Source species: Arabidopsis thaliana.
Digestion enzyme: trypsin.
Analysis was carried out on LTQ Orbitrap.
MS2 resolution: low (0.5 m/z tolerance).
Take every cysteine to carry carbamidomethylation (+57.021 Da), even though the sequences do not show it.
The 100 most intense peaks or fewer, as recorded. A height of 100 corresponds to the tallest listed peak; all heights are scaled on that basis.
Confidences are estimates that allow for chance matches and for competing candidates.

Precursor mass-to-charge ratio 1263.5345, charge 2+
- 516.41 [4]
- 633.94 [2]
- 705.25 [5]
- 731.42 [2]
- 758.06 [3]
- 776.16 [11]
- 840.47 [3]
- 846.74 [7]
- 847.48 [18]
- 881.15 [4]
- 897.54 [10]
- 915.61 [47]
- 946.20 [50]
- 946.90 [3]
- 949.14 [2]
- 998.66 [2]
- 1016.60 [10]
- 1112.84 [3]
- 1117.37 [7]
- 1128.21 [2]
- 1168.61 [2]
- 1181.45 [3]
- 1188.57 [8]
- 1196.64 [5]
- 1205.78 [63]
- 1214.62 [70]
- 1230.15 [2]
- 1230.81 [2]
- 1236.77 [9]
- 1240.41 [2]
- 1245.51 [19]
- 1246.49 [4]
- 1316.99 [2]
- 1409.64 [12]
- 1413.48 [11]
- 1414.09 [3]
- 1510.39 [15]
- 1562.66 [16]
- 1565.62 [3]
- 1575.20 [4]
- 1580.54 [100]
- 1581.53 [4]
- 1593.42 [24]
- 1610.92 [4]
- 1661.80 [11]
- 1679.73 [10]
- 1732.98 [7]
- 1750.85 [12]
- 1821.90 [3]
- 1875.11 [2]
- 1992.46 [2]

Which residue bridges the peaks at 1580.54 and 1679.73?
With a residue mass of 99.07, valine (V) matches the gap of 99.19.

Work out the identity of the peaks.
516.41 = y6 | 731.42 = y9 | 915.61 = y11 | 1016.60 = y12 | 1117.37 = y13 | 1188.57 = y14 | 1413.48 = y16 | 1580.54 = y17 | 1679.73 = y18 | 840.47 = y18^2 | 1750.85 = y19 | 1821.90 = y20 | 946.90 = y21^2 | 705.25 = b6 | 776.16 = b7 | 847.48 = b8 | 946.20 = b9 | 1409.64 = b13 | 1510.39 = b14 | 897.54 = y11-H2O | 998.66 = y12-H2O | 1562.66 = y17-H2O | 1661.80 = y18-H2O | 1128.21 = y25-H3PO4^2 | 758.06 = b7-H2O | 1240.41 = b12-H3PO4 | 1593.42 = b15-H2O | 1610.92 = b16-H3PO4 | 1214.62 = p-H3PO4^2 | 1581.53 = y17 iso1

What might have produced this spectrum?
(+42.01)-MESDEAAAVS(+79.97)PQATTPSGGTGASGPK
Chance of being right: 0.99
Could also be: none in contention

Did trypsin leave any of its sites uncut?
No missed sites.

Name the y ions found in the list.
y6, y9, y11, y12, y13, y14, y16, y17, y18, y19, y20 and y21.

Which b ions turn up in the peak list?
b6, b7, b8, b9, b13 and b14.